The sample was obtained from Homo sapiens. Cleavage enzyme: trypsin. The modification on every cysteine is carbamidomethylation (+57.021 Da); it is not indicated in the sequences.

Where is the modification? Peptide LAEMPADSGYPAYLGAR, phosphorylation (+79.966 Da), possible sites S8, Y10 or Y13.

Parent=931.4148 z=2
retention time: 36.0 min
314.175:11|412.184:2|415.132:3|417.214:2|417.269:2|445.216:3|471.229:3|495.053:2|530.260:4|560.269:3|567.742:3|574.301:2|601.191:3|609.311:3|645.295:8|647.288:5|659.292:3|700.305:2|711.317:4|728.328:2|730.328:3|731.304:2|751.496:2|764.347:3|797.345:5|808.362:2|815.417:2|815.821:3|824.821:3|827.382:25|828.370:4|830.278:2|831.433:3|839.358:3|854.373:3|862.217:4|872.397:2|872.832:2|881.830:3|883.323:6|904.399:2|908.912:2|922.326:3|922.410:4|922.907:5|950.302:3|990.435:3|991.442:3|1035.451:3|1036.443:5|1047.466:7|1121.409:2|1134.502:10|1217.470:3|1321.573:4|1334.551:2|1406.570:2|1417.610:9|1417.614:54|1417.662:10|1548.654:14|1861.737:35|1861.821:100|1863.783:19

Y13 is the modified position, so the peptide reads LAEMPADSGYPAY[+79.9663]LGAR. The site that agrees with y5 at 659.292, y7 at 827.382 and b10 at 1035.451 is Y13 and not Y10. y7 at 827.382, b10 at 1035.451 and y9 at 1047.466 can be explained by Y13 but not by S8.

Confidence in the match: confident
Fragment annotation:
y5	659.292
y6	730.328
y7	827.382
y8	990.435
y9	1047.466
y10	1134.502
y10(2+)	567.742
y13	1417.614
y14	1548.654
y15(2+)	839.358
b3	314.175
b4	445.216
b7	728.328
b9	872.397
b10	1035.451
y13-H2O(2+)	700.305
b8-H2O	797.345
b9-H2O	854.373
a4	417.214
precursor-H2O(2+)	922.410
precursor-NH3(2+)	922.907
precursor	1861.821
y8+i	991.442